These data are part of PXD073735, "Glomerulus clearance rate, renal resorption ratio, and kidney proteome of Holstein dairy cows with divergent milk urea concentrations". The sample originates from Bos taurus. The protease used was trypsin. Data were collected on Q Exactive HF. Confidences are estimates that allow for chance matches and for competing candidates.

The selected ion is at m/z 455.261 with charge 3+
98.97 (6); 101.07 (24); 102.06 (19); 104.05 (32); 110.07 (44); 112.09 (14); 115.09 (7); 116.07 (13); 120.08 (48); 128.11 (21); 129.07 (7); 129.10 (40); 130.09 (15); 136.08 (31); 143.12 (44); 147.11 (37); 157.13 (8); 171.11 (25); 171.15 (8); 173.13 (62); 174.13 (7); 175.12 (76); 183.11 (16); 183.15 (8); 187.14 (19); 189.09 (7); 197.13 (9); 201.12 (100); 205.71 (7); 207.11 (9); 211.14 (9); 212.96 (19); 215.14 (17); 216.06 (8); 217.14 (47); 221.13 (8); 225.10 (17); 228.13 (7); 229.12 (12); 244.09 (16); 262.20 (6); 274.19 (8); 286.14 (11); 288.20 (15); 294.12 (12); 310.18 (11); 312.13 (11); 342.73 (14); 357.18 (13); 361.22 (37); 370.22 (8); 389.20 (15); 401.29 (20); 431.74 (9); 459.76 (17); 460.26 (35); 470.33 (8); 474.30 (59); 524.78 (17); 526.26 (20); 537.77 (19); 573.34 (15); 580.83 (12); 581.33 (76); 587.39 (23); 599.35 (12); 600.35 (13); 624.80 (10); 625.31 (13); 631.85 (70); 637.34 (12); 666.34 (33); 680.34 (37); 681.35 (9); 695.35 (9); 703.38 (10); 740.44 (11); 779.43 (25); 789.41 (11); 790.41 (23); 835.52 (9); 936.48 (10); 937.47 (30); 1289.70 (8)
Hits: {"STSHLPGPLLSVR": 0.99}
Modifications: none | Monoisotopic mass: 1362.7619 Da | Matched intensity: 20% | From protein: Rho guanine nucleotide exchange factor 10-like protein (ARHGEF10L, Q29RM4) | Position in protein: 1137-1149 | Order not shown by the fragments: S1-T2, S3-L5, P6-G7
What each peak is: y1 (175.12), y4 (474.30), imm. H (110.07), b7 (680.34), y3 (361.22), y5 (587.39), b5 (526.26), b8(2+) (389.20), y6(2+) (342.73), imm. R-NH3 (112.09), y2 (274.19), b2 (189.09)
Probable second peptide in the scan: LSSHFSEGDLLR, charge 3, m/z 454.23; its peaks: b2 (201.12), y2 (288.20), y3 (401.29), y5 (573.34), y7 (789.41), y8 (936.48)